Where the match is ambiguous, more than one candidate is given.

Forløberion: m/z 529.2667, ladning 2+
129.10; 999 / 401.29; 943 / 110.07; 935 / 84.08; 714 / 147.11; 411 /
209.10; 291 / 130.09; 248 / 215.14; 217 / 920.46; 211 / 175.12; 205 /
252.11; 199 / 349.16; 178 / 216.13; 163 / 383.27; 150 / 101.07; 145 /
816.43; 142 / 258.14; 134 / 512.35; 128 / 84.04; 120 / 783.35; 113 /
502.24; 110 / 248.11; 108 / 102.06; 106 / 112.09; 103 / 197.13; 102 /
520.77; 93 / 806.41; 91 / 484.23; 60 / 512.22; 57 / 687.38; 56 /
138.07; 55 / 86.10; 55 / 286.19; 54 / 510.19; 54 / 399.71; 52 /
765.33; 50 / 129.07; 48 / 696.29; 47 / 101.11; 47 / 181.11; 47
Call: HNEESVSKK
Match probability: 99%
Modified residues: none
Bond coverage: 5 of 8
Labelled peaks: 84.04 imm E-H2O | 84.08 imm K-NH3 | 101.11 imm K | 102.06 imm E | 110.07 imm H | 129.10 y1-H2O+ | 130.09 y1-NH3+ | 147.11 y1+ | 252.11 b2+ | 510.19 b4+ | 696.29 b6+ | 765.33 b7-H2O+ | 806.41 y7+ | 920.46 y8+

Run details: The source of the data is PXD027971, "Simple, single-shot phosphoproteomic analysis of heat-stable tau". The study covers Macaca mulatta and Rattus norvegicus. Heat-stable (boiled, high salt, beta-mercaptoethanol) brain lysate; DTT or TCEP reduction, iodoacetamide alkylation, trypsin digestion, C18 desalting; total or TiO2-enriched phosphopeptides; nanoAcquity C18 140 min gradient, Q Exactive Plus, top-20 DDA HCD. Conditions of this sample: material: dorsolateral prefrontal cortex; time: 25.3 years of age; age group: aged; extract: heat-stable fraction, total lysate (unenriched). The digesting enzyme was trypsin.